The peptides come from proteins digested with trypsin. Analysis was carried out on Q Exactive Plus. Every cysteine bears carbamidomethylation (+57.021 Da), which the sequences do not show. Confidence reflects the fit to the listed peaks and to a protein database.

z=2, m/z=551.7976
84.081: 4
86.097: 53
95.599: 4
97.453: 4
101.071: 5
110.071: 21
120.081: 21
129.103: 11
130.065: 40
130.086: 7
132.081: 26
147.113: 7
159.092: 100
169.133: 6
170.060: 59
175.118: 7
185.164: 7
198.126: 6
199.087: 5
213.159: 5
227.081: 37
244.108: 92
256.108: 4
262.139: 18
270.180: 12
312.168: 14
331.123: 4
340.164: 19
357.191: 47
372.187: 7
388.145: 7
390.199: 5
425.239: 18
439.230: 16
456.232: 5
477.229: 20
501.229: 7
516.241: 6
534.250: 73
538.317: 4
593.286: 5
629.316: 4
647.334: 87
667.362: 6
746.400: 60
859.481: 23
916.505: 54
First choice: WGLVLGSQDK
Reliability: 0.99
Not ruled out: none
PTMs: none
Elemental formula: C50H79N13O15
Precursor error: -1.1 ppm
Share of listed intensity explained: 68%
Backbone bonds with an ion: 9 of 9
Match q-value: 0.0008
Neutral mass: 1101.581 Da
Specificity: one end was not made by the enzyme
Fragment matches: y1 (147.113) | y2 (262.139) | y3 (390.199) | y4 (477.229) | y5 (534.250) | y6 (647.334) | y7 (746.400) | y8 (859.481) | y9 (916.505) | b2 (244.108) | b3 (357.191) | y1-H2O (129.103) | y1-NH3 (130.086) | y3-H2O (372.187) | y5-H2O (516.241) | y6-H2O (629.316) | int. LV-CO (185.164) | int. LV (213.159) | int. GLV (270.180) | int. SQD (331.123) | int. GSQD (388.145) | Imm-K-NH3 (84.081) | Imm-L/I (86.097) | Imm-Q (101.071) | Imm-W (159.092)